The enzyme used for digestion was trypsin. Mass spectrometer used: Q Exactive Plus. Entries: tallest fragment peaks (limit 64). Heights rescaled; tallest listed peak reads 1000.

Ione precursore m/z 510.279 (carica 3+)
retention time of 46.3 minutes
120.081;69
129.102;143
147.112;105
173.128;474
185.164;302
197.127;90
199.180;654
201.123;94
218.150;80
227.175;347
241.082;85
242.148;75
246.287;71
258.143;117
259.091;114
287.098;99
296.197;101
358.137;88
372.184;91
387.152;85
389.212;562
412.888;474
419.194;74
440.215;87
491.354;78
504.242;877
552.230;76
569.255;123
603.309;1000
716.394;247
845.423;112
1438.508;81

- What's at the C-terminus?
  Lysine, symbol K.

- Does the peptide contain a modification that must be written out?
  Negative.

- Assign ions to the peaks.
  147.112 y1, 218.150 y2, 389.212 y4, 504.242 y5, 603.309 y6, 716.394 y7, 227.175 b2, 129.102 y1-18, 201.123 y2-17, 372.184 y4-17, 296.197 b3-18, 199.180 a2, 241.082 internal-EE-18, 242.148 internal-IGA, 258.143 internal-SIG, 259.091 internal-EE, 287.098 internal-DGN, 358.137 internal-DGNA, 387.152 internal-GAEE

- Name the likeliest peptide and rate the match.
  LISIGAEEIVDGNAK
Certainty: 99%

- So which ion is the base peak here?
  It is y6 at m/z 603.309: the last 6 residues (VDGNAK), charge 1+.